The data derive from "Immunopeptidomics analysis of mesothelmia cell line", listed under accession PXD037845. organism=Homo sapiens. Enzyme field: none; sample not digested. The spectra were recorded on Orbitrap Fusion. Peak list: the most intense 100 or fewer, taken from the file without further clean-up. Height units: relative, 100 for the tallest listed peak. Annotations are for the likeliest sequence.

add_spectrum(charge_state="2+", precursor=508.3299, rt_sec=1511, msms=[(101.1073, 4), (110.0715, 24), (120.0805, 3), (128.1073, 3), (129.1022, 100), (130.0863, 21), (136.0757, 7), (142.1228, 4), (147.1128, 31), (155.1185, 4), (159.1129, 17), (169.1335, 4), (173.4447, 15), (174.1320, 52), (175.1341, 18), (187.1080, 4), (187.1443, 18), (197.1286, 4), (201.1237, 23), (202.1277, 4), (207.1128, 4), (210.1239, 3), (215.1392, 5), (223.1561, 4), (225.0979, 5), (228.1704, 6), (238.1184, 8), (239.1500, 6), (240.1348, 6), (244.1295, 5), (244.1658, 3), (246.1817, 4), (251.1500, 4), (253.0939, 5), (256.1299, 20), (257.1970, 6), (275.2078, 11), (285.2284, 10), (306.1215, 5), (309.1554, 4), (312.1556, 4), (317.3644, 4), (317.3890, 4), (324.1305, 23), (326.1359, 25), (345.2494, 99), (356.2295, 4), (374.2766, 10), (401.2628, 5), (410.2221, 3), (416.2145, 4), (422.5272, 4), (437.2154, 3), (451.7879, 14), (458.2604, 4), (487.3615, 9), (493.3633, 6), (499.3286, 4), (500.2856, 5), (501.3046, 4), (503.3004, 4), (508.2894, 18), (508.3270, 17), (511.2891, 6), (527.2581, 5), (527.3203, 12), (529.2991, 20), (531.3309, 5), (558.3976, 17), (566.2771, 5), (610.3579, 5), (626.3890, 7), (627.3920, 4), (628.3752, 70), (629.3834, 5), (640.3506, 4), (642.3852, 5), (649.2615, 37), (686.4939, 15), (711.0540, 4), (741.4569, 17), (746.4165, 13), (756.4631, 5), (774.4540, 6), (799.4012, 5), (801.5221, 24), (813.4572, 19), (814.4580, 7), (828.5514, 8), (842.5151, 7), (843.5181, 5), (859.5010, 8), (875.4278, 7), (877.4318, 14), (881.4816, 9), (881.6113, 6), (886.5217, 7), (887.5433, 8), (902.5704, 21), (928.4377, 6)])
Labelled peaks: imm(K) (101.1073), y1-H2O (129.1022), y1-NH3 (130.0863), y1 (147.1128), a2 (187.1443), b2-H2O (197.1286), b2 (215.1392), y2-H2O (257.1970), y2 (275.2078), b3-H2O (312.1556), y3 (374.2766), y7 2+ (401.2628), int. TDKA (416.2145), y8 2+ (451.7879), b4 (458.2604), y4 (487.3615), precursor-H2O 2+ (499.3286), a5 (501.3046), precursor 2+ (508.3270), b5-H2O (511.2891), b5 (529.2991), y5 (558.3976), b6 (642.3852), y6 (686.4939), b7 (741.4569), y7 (801.5221), y8 (902.5704)
Best hit: LTDKAIVKK, probability 0.99
Molecular formula: C46H86N12O13; Precursor error: +1.5 ppm; Cleavages seen: 8 of 8; Organism: Homo sapiens; Order taken from the database: none